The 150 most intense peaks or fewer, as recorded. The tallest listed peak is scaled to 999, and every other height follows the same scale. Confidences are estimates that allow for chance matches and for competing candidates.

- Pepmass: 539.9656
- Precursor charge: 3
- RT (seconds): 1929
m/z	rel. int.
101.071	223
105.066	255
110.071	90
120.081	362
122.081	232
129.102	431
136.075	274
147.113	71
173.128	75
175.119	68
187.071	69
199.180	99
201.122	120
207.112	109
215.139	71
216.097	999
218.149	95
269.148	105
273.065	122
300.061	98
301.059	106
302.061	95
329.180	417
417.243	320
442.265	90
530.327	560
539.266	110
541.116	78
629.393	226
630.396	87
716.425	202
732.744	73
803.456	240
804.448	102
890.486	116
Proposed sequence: SQILSQASSSVLAQAK (0.99)
Monoisotopic mass: 1616.8733 Da | Share of listed intensity explained: 62% | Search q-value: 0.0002 | From protein: Flagellin D (flaD, P0C6C6) | Organism: Vibrio cholerae | Stretches of unproven order: S1-Q2, S5-A7, A13-Q14
Fragment ions:
147.11 y1
218.15 y2
417.24 y4
530.33 y5
629.39 y6
716.43 y7
803.46 y8
890.49 y9
216.10 b2
329.18 b3
442.27 b4
129.10 y1-H2O
201.12 y2-NH3
101.07 Q immonium
630.40 y6 iso1

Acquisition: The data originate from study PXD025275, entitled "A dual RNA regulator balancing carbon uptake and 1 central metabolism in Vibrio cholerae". This one is from Vibrio cholerae O1 biovar El Tor str. N16961. Sample conditions: material: cell lysate immunoprecipitate; genotype: wild type with SPA-tagged vcdP over-expression plasmid; treatment: anti-FLAG pull-down; medium: LB; time: mid-log phase. Digestion: trypsin. The instrument in this experiment was Q Exactive Plus; ions were fragmented by HCD.